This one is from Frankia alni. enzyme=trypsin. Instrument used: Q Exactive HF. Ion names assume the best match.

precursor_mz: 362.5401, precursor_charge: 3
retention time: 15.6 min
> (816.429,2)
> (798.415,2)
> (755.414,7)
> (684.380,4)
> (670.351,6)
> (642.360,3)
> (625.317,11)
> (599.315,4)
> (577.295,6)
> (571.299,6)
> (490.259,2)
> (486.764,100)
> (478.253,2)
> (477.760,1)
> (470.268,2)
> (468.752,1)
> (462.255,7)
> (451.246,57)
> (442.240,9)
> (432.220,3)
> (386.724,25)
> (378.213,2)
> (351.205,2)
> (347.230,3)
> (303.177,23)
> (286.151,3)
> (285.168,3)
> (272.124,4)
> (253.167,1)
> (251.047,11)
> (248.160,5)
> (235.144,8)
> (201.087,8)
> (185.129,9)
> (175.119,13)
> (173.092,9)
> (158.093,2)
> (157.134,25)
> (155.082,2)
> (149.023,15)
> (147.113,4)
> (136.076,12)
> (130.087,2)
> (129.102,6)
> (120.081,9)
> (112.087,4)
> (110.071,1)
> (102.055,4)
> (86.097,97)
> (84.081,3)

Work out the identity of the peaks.
86.097	immonium L/I
102.055	immonium E
112.087	immonium R-NH3
157.134	a2+
158.093	y1-NH3+
173.092	internal-AE-CO
175.119	y1+
185.129	b2+
201.087	internal-AE
272.124	internal-AEA
285.168	y2-H2O+
286.151	y2-NH3+
303.177	y2+
351.205	y5++
378.213	y6-NH3++
386.724	y6++
432.220	y3+
442.240	y7-H2O++
451.246	y7++
470.268	internal-EALR
477.760	y8-H2O++
478.253	y8-NH3++
486.764	y8++
571.299	y4-NH3+
684.380	y5-NH3+
755.414	y6-NH3+

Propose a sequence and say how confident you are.
LAEALREQR - secure